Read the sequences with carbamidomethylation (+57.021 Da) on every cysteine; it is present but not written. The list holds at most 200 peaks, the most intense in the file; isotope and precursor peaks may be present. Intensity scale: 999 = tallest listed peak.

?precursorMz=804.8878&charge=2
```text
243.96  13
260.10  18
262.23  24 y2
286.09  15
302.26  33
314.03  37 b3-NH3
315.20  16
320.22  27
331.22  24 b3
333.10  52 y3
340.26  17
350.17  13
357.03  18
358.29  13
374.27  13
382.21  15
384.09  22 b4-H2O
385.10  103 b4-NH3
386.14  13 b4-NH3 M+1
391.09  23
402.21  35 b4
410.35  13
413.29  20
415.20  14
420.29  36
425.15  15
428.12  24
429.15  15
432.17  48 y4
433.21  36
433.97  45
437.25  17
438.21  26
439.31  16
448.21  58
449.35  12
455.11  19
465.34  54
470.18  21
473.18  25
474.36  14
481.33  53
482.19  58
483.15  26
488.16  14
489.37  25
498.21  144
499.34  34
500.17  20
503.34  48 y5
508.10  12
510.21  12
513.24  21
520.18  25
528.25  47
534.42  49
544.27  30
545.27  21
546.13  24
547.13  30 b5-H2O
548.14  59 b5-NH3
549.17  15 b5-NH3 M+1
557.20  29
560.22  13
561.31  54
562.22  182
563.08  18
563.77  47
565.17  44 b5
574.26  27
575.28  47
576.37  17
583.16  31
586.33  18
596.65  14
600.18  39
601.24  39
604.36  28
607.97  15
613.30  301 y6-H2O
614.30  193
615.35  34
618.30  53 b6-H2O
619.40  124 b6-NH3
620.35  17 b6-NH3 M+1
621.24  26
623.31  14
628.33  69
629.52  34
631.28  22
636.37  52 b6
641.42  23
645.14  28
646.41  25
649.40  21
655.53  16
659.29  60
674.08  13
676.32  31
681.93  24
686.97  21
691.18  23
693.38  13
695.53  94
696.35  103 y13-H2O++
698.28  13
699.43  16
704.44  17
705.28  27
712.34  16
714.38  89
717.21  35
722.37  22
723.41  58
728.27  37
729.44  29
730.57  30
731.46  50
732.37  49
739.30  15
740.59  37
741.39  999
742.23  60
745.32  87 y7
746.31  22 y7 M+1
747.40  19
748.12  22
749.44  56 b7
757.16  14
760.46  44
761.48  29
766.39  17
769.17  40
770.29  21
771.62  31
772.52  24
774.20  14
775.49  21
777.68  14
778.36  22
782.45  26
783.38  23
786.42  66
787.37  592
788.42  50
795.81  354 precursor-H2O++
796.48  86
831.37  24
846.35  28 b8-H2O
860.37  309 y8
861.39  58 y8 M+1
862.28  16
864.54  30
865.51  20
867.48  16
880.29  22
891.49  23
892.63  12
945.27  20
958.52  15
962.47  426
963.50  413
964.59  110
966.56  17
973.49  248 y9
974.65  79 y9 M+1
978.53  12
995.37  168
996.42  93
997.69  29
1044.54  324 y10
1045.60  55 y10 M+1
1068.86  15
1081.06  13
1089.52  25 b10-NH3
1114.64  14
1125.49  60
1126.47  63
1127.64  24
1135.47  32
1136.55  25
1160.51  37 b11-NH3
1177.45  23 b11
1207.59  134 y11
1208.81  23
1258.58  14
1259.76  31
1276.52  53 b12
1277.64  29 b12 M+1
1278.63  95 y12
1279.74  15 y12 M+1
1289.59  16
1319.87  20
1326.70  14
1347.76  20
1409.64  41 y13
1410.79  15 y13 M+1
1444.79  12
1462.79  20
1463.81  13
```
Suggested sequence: QAMAYAIDNQAVADK (high)
Calculated mass: 1607.7614 Da; Explained intensity: 31%; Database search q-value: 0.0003; Protein: Peptide/nickel transport system substrate-binding protein (HNR31_003217, A0A7W0C114); Position in protein: 354-368; Residues whose order the peaks leave open: Q1-A2, N9-Q10, D14-K15

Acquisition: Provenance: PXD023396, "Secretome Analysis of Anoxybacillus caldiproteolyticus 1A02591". Origin (species): Thermaerobacillus caldiproteolyticus. Experimental condition: strain: 1A02591; material: culture supernatant (secretome); medium: casein medium (0.3% casein, 0.2% yeast extract, artificial seawater, pH 7.5); time: 12 h growth at 55°C; extract: TCA/acetone precipitated proteins, trypsin digest; genome: JAEILW000000000. Protein digestion was performed with trypsin. The measurements used LTQ Orbitrap Elite as the mass spectrometer and CID for fragmentation. MS2 resolution: low (0.5 m/z tolerance).